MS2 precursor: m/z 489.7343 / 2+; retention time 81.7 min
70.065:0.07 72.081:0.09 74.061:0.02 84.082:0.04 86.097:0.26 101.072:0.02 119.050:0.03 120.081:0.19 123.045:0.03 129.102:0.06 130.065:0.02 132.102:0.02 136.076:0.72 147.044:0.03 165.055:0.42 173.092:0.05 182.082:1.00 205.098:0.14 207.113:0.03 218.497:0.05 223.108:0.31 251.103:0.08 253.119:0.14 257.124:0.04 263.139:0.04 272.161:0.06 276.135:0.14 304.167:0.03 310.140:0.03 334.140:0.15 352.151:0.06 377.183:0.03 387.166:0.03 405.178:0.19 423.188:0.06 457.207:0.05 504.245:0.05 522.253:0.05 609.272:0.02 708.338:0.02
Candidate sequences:
#1 SYTAVFGAY: 0.99
Monoisotopic mass: 977.4494 Da
Share of listed intensity explained: 74%
Cleavages seen: 7 of 8
Source protein: CAAX prenyl protease 2 (RCE1, Q9Y256)
Protein positions: 235-243
Taxon: Homo sapiens
Order not fixed by the main ion series: S1-Y2
Fragment ions:
70.065:0.07[?] 72.081:0.09[imm. V] 74.061:0.02[imm. T] 84.082:0.04[?] 86.097:0.26[?] 101.072:0.02[?] 119.050:0.03[?] 120.081:0.19[imm. F] 123.045:0.03[?] 129.102:0.06[?] 130.065:0.02[?] 132.102:0.02[?] 136.076:0.72[imm. Y] 147.044:0.03[?] 165.055:0.42[?] 173.092:0.05[internal TA] 182.082:1.00[y1] 205.098:0.14[internal FG] 207.113:0.03[?] 218.497:0.05[?] 223.108:0.31[a2] 251.103:0.08[b2] 253.119:0.14[y2] 257.124:0.04[?] 263.139:0.04[?] 272.161:0.06[internal TAV] 276.135:0.14[internal FGA] 304.167:0.03[internal VFG] 310.140:0.03[y3] 334.140:0.15[b3-H2O] 352.151:0.06[b3] 377.183:0.03[?] 387.166:0.03[?] 405.178:0.19[b4-H2O] 423.188:0.06[b4] 457.207:0.05[y4] 504.245:0.05[b5-H2O] 522.253:0.05[b5] 609.272:0.02[?] 708.338:0.02[b7-H2O]

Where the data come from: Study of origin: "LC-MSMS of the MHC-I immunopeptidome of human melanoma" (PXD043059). The sample is from Homo sapiens. The sample: extract: MHC class I immunoprecipitated peptides. The peptides were analyzed without enzymatic digestion. Spectrometer: orbitrap.